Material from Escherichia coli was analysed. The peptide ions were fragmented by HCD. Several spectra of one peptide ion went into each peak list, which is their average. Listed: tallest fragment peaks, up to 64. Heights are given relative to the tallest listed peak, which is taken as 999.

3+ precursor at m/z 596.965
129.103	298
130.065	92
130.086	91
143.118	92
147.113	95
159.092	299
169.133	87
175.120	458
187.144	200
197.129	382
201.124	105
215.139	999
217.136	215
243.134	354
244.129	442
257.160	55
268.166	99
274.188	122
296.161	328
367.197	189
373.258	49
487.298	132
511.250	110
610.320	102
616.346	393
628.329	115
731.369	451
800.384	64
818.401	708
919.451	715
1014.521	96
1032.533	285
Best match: E[Glu->pyro-Glu]LAASGVM[Oxidation]LTSDENVVR, probability 99%
PTMs: cyclisation to pyroglutamate on E1 and oxidation on M8
Elemental formula: C74H125N21O28S
Monoisotopic mass: 1787.8724 Da
Protein match: Modulator of FtsH protease HflK (hflK, P0ABC7)
Residues: 142-158
Ion assignments: 175.120 (y1) | 187.144 (internal LT-CO) | 197.129 (a2) | 215.139 (internal LT) | 244.129 (internal SGV) | 257.160 (y2-NH3) | 268.166 (a3) | 274.188 (y2) | 296.161 (b3) | 367.197 (b4) | 373.258 (y3) | 487.298 (y4) | 511.250 (b6) | 610.320 (b7) | 616.346 (y5) | 731.369 (y6) | 800.384 (y7-H2O) | 818.401 (y7) | 919.451 (y8) | 1014.521 (y9-H2O) | 1032.533 (y9)